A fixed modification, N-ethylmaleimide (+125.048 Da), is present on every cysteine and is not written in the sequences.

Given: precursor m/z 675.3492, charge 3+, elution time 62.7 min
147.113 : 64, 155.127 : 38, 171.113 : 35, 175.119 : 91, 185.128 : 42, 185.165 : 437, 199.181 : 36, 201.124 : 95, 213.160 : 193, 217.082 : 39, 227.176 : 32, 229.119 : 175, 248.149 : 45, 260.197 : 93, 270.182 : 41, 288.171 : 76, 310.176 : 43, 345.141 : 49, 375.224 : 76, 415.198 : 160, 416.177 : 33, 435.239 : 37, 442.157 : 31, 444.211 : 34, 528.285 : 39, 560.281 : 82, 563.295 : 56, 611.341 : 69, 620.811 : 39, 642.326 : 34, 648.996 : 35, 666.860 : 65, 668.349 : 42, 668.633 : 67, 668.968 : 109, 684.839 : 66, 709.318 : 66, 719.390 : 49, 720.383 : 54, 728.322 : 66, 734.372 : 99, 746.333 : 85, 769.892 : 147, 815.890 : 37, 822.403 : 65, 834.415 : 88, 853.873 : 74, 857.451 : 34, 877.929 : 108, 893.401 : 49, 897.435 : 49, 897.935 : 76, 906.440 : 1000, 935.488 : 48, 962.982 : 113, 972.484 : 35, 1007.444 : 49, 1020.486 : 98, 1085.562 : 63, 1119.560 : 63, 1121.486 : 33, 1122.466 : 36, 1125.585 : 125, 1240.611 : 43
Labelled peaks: 175.119 (y1), 668.349 (y5), 1125.585 (y9), 563.295 (y9++), 1240.611 (y10), 620.811 (y10++), 684.839 (y11++), 734.372 (y12++), 769.892 (y13++), 834.415 (y14++), 877.929 (y15++), 906.440 (y16++), 962.982 (y17++), 642.326 (y17+++), 213.160 (b2), 270.182 (b3), 897.435 (y16-H2O++), 897.935 (y16-NH3++), 185.165 (a2), 171.113 (internal LG), 217.082 (internal SE), 345.141 (internal GSEA)
Sequence: VLGSEAVQDPTKMEQHVR (0.99)
Modifications: none
Molecular formula: C85H142N26O29S
Calculated mass: 2023.0157 Da
Precursor mass error: +5.0 ppm
Share of listed intensity explained: 53%
Bonds covered: 11 of 17
Source protein: Precursor RNA processing 3, isoform A (Prp3, Q9VW52)
Observed mass: 2023.026 Da
Order not shown by the fragments: P10-M13, E14-V17
Probable second peptide in the scan: SDNVLLGM[+15.9949]DGSVK [z=2] - 147.113 (y1), 416.177 (b4), 709.318 (y7), 822.403 (y8), 935.488 (y9)

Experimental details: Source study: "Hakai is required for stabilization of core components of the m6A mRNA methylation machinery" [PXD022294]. Species: Drosophila melanogaster. Recorded for this sample: strain: S2R+; material: cells; silac mix: Hakai knockdown (heavy) vs lacZ control knockdown (light), forward. Proteins were digested with trypsin. Mass spectrometer: Q Exactive Plus. Fragmentation method: HCD.